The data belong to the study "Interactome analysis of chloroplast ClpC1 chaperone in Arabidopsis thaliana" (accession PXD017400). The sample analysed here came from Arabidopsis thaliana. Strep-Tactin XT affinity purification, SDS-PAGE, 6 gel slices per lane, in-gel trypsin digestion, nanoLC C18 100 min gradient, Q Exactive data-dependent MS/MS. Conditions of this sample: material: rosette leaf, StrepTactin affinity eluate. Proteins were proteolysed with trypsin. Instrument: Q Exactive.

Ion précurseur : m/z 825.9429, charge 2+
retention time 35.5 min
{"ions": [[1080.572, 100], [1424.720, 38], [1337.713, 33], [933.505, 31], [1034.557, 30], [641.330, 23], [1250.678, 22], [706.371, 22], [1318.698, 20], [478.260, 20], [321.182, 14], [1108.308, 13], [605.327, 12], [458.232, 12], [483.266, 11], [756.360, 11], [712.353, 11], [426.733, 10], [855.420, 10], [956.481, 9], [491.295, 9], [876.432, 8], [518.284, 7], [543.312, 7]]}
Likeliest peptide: LAESGIFNLTNAVSSK, very strong
Modified residues: none; Chemical formula: C72H119N19O25; Error: +5.3 ppm; Matched intensity: 51%; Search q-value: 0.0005
Fragment annotation:
- y3, 321.182
- b5, 458.232
- y6, 605.327
- y7, 706.371
- y9, 933.505
- y10, 1080.572
- y12, 1250.678
- y13, 1337.713